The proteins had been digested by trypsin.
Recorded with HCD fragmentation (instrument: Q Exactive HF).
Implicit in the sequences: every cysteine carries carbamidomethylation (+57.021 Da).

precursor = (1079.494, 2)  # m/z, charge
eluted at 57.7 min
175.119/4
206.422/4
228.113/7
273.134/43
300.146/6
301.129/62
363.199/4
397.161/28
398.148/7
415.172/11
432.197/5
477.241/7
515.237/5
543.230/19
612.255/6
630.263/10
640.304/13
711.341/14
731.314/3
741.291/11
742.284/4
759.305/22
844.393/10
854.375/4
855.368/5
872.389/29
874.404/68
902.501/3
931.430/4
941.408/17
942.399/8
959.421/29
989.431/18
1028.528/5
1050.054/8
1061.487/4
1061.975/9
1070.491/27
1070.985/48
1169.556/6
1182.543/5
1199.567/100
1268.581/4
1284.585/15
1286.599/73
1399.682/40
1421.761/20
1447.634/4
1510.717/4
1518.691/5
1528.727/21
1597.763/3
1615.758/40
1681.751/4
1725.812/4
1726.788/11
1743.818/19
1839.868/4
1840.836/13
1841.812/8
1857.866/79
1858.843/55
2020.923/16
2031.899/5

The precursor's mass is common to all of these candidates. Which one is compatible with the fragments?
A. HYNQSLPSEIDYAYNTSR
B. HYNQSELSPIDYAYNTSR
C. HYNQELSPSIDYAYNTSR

B - HYNQSELSPIDYAYNTSR. Matched b and y fragment ions: 21 for A, 26 for B and 21 for C.

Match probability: 0.99
Peaks accounted for: y_1+ (175.119), y_3+ (363.199), y_4+ (477.241), y_5+ (640.304), y_6+ (711.341), y_7+ (874.404), y_8+ (989.431), y_10+ (1199.567), y_11+ (1286.599), y_12+ (1399.682), y_13+ (1528.727), y_14+ (1615.758), y_15+ (1743.818), y_16+ (1857.866), y_17+ (2020.923), b_2+ (301.129), b_3+ (415.172), b_4+ (543.230), b_5+ (630.263), b_6+ (759.305), b_7+ (872.389), b_8+ (959.421), b_10+ (1169.556), b_11+ (1284.585), b_13+ (1518.691), b_14+ (1681.751), y_10-NH3+ (1182.543), y_11-H2O+ (1268.581), y_13-H2O+ (1510.717), y_15-H2O+ (1725.812), y_15-NH3+ (1726.788), y_16-NH3+ (1840.836), b_3-H2O+ (397.161), b_3-NH3+ (398.148), b_5-H2O+ (612.255), b_6-H2O+ (741.291), b_6-NH3+ (742.284), b_7-H2O+ (854.375), b_7-NH3+ (855.368), b_8-H2O+ (941.408), b_8-NH3+ (942.399), a_2+ (273.134), a_4+ (515.237), a_6+ (731.314), a_7+ (844.393), a_8+ (931.430), precursor-H2O++ (1070.491), precursor-NH3++ (1070.985)